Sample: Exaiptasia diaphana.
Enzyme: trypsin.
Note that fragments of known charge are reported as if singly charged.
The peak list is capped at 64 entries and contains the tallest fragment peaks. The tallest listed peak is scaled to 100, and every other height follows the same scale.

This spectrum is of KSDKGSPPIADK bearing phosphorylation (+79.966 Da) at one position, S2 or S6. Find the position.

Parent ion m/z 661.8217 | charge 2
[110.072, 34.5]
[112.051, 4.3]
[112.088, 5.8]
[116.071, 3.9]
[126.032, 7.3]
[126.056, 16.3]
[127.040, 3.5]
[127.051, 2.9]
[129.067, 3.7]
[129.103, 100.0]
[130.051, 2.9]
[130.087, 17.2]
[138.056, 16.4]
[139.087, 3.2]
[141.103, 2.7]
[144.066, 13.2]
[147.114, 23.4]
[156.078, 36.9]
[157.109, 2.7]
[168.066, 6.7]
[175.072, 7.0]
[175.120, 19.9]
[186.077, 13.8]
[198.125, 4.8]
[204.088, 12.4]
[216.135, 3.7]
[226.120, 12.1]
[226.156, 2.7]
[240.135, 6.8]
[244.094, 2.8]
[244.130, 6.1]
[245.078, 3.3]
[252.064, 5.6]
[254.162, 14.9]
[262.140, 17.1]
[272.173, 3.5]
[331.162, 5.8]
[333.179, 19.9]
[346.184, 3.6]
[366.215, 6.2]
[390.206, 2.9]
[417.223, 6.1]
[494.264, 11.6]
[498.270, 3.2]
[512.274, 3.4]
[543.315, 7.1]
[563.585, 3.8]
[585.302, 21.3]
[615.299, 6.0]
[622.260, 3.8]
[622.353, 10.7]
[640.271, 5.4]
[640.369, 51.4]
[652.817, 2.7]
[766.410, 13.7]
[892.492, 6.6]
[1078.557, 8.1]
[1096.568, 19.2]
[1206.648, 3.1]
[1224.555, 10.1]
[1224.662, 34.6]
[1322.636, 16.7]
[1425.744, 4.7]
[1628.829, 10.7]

Agreement with b2 at 216.135 and b3 at 331.162 is found for S6 but not for S2. Position of the modification: S6. Written out: KSDKGS[Phospho]PPIADK.

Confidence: 99%
Explained peaks:
y1-H2O 129.103
y1-NH3 130.087
y1 147.114
b2-H2O 198.125
b2 216.135
y2-H2O 244.130
y2 262.140
b3 331.162
y3 333.179
b8-H3PO4^2 390.206
int. PPIAD 494.264
b5-H2O 498.270
y5 543.315
b6-H3PO4 585.302
y6-H2O 622.353
y6 640.369
p-H2O^2 652.817
y8-H3PO4 766.410
b9-H3PO4 892.492
b11-H3PO4 1078.557
y11-H3PO4 1096.568
p 1322.636